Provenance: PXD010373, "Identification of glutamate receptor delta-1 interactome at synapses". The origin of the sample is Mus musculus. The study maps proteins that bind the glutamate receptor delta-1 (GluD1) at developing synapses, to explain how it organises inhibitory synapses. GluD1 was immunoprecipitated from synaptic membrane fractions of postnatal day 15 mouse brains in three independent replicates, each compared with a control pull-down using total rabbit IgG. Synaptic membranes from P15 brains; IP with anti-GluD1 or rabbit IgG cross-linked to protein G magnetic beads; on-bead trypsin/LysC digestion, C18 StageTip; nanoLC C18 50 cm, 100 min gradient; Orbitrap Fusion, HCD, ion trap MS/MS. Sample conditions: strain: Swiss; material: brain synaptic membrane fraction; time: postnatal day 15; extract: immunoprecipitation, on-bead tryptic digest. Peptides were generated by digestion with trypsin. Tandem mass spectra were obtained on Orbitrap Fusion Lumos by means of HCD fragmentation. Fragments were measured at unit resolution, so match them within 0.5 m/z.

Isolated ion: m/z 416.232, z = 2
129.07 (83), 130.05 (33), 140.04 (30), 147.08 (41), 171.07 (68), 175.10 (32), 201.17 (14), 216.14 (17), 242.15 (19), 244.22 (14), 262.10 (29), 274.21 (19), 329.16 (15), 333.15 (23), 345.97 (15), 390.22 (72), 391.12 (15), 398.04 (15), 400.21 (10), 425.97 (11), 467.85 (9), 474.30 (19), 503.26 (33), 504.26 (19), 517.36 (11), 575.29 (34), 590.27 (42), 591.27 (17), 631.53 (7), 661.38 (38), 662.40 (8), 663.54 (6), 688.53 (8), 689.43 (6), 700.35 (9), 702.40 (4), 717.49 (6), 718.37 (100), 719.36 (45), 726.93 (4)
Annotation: y1-H2O = 129.07 | y1 = 147.08 | b2 = 171.07 | b3 = 242.15 | y2 = 262.10 | b4 = 329.16 | y3 = 333.15 | y4 = 390.22 | y4 M+1 = 391.12 | y5 = 503.26 | y6 = 590.27 | y6 M+1 = 591.27 | y7 = 661.38 | y7 M+1 = 662.40 | y8-H2O = 700.35 | y8 = 718.37 | y8 M+1 = 719.36
First choice: LGASLGADK
Chance of being right: 0.99
Competing matches: none
PTMs: none | Calculated mass: 830.4498 Da | Explained intensity: 65% | Bond coverage: 8 of 8 | Source protein: Microtubule-associated serine/threonine-protein kinase 1 (Mast1, Q9R1L5) | Protein positions: 1272-1280 | Neutral mass: 830.449 Da | Residues whose order the peaks leave open: none